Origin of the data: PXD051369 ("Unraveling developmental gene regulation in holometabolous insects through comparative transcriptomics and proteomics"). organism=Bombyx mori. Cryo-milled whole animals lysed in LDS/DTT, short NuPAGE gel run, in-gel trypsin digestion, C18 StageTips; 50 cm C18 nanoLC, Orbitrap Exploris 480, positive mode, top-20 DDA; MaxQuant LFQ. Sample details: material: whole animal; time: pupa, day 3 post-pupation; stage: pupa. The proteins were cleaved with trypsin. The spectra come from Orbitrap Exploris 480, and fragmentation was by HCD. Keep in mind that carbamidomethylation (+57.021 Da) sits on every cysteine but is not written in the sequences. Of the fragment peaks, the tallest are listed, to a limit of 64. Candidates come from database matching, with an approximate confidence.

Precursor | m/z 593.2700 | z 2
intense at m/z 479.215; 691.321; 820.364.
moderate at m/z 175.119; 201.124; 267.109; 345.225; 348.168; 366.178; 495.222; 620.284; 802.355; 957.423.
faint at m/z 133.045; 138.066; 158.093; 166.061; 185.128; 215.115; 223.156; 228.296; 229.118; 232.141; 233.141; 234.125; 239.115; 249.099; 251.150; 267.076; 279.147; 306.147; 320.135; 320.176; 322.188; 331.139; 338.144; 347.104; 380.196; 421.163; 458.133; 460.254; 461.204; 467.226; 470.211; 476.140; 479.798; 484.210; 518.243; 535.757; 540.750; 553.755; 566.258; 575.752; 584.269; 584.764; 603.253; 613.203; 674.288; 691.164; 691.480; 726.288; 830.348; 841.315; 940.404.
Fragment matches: 133.045 is C(cam) immonium | 158.093 is y1-NH3 | 175.119 is y1 | 201.124 is a2 | 215.115 is y2-NH3 | 223.156 is LH-CO internal | 229.118 is b2 | 232.141 is y2 | 239.115 is HE-CO internal | 249.099 is HE-H2O internal | 251.150 is LH internal | 267.109 is HE internal | 320.135 is HEA-H2O internal | 338.144 is HEA internal | 345.225 is y3 | 347.104 is ACD internal | 348.168 is b3-H2O | 366.178 is b3 | 380.196 is LHE internal | 421.163 is b7²⁺ | 460.254 is y4 | 467.226 is a4 | 470.211 is y8-H2O²⁺ | 479.215 is y8²⁺ | 495.222 is b4 | 535.757 is y9²⁺ | 566.258 is b5 | 584.269 is precursor-H2O²⁺ | 603.253 is y5-NH3 | 620.284 is y5 | 674.288 is y6-NH3 | 691.321 is y6 | 726.288 is b6 | 802.355 is y7-H2O | 820.364 is y7 | 841.315 is b7 | 940.404 is y8-NH3 | 957.423 is y8
Candidates, best first:
1. DLHEACDLGR (0.99)
Calculated mass: 1184.5244 Da | Precursor error: +0.9 ppm | Explained intensity: 89% | Bond coverage: 9 of 9 | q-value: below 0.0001 | Observed mass: 1184.525 Da | Order not shown by the fragments: none